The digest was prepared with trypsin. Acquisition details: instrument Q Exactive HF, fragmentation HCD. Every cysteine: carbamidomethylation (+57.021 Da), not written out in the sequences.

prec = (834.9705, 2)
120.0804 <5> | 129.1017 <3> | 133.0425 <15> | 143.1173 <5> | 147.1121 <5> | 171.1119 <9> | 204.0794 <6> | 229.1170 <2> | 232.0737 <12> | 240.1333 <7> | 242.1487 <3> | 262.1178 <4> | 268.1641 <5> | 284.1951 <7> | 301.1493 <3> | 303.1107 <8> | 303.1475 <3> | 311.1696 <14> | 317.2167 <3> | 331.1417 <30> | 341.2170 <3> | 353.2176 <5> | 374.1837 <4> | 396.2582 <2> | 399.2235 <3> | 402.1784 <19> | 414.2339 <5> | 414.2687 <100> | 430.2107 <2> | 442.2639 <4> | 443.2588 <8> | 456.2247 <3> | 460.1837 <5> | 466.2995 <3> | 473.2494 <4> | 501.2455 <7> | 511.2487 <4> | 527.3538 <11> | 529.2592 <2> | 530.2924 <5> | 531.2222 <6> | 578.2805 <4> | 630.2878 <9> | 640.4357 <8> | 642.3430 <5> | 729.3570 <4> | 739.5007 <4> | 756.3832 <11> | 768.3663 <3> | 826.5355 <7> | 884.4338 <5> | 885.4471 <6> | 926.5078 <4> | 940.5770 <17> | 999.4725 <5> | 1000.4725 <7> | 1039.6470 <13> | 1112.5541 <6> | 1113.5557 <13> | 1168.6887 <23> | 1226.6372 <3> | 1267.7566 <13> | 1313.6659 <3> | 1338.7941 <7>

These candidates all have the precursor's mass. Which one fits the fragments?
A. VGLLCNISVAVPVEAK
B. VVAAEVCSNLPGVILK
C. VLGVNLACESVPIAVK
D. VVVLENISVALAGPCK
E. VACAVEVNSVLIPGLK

Answer: E
b and y ions matched to peaks: 1 for A, 5 for B, 3 for C, 1 for D and 18 for E.

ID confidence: secure, 99%
Annotation: 147.1121: y1 | 317.2167: y3 | 414.2687: y4 | 527.3538: y5 | 640.4357: y6 | 739.5007: y7 | 826.5355: y8 | 940.5770: y9 | 1039.6470: y10 | 1168.6887: y11 | 1267.7566: y12 | 1338.7941: y13 | 171.1119: b2 | 331.1417: b3 | 402.1784: b4 | 501.2455: b5 | 630.2878: b6 | 729.3570: b7 | 129.1017: y1-H2O | 396.2582: y4-H2O | 143.1173: a2 | 303.1475: a3 | 374.1837: a4 | 473.2494: a5 | 204.0794: AC-CO internal | 229.1170: VE internal | 232.0737: AC internal | 268.1641: IPG internal | 301.1493: VNS internal | 303.1107: ACA internal | 399.2235: AVEV internal | 414.2339: NSVL internal | 460.1837: CAVE internal | 133.0425: imm(C(cam))